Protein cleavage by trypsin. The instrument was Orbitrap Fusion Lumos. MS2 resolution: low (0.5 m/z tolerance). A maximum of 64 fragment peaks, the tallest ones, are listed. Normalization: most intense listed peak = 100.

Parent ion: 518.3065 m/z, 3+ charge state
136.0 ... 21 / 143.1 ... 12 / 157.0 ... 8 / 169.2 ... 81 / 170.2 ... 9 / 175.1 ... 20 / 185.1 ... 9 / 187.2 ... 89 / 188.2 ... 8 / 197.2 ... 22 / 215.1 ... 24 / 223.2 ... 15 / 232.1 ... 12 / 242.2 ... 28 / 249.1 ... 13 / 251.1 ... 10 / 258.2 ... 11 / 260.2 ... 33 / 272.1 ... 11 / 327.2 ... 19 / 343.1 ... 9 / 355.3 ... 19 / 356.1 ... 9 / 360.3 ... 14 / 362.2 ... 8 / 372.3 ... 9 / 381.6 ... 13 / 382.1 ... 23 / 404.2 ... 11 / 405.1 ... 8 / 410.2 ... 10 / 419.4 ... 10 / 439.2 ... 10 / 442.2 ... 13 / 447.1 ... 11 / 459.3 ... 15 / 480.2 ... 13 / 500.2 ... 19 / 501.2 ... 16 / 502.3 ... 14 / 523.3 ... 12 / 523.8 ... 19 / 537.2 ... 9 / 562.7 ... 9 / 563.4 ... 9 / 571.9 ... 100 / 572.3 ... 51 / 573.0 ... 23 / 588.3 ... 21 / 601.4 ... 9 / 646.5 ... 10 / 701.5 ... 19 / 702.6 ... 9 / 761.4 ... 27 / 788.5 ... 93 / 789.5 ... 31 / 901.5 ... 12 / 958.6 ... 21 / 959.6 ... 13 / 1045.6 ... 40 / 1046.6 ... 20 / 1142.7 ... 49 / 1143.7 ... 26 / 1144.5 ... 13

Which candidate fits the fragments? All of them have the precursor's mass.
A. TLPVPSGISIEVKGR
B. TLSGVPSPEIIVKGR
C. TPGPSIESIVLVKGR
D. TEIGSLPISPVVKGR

A, which is TLPVPSGISIEVKGR. b and y ions matched in the spectrum: 15 for A, 8 for B, 6 for C and 5 for D.

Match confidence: 0.99
Explained peaks: 571.9 (y11²⁺), 788.5 (y7), 187.2 (a2), 1142.7 (y11), 1045.6 (y10), 789.5 (y7+i), 1143.7 (y11+i), 215.1 (b2), 197.2 (b2-H2O), 958.6 (y9), 588.3 (y5), 175.1 (y1), 1046.6 (y10+i), 523.8 (y10²⁺), 701.5 (y6), 459.3 (y4), 360.3 (y3), 959.6 (y9+i), 232.1 (y2), 901.5 (y8), 702.6 (y6+i)